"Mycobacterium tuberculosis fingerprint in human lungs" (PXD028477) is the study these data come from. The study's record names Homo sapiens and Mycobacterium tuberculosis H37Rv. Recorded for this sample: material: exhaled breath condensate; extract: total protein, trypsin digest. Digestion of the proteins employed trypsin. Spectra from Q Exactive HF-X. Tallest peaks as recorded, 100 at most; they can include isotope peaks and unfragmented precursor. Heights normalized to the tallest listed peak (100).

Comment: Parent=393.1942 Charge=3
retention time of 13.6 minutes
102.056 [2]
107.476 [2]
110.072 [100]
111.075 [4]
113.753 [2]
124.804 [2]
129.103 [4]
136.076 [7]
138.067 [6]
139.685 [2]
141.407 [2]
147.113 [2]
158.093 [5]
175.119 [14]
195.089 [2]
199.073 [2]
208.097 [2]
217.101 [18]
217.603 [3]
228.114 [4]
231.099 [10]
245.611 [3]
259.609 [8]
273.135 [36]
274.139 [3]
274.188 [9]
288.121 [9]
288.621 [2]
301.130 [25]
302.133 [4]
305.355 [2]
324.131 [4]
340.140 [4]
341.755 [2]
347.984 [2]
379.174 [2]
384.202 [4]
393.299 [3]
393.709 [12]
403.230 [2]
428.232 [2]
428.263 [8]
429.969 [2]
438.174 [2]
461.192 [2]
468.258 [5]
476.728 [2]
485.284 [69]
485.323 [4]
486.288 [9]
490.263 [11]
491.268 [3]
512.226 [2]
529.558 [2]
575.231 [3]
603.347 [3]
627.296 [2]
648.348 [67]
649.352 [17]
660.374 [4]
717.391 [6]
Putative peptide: HGEHGGLSEVR
Chance of being right: 0.99
PTMs: none
Theoretical neutral mass: 1176.5636 Da
Error: -2.4 ppm
Share of listed intensity explained: 37%
Species: Mycobacterium tuberculosis
Residues the ladder does not order: H1-G2
Peaks accounted for: Imm-E = 102.06, Imm-H = 110.07, Imm-H isotope = 111.08, y1-NH3 = 158.09, y1 = 175.12, b2 = 195.09, b4++ = 231.10, b5++ = 259.61, y2 = 274.19, b6++ = 288.12, b6++ isotope = 288.62, b3 = 324.13, b8-H2O++ = 379.17, y3 = 403.23, b4 = 461.19, y4 = 490.26, y4 isotope = 491.27, b6 = 575.23, y5 = 603.35, y6 = 660.37, y7 = 717.39
Probably co-isolated: HYGPGVR [z=2] - b2 = 301.13, y4 = 428.26, y5 = 485.28, b5 = 512.23, y6 = 648.35